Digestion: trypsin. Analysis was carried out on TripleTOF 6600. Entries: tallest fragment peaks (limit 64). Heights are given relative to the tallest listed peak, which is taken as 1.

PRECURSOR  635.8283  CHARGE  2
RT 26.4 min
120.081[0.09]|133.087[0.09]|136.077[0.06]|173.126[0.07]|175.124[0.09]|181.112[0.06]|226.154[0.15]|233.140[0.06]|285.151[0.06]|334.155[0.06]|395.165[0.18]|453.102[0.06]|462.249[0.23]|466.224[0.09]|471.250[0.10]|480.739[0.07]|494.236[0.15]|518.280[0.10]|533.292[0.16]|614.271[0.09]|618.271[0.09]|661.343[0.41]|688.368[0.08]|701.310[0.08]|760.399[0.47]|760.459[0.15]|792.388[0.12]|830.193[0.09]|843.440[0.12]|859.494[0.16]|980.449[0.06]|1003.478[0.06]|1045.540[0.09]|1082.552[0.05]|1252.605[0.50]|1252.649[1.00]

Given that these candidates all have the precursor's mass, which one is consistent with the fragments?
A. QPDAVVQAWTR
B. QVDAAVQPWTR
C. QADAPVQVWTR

A: QPDAVVQAWTR. Matched b and y ions stand at 6 for A, 1 for B and 1 for C.

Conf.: confident, 99%
Ions assigned: 462.249 [y3]; 533.292 [y4]; 661.343 [y5]; 760.399 [y6]; 792.388 [b8-17]; 859.494 [y7]; 1045.540 [y9]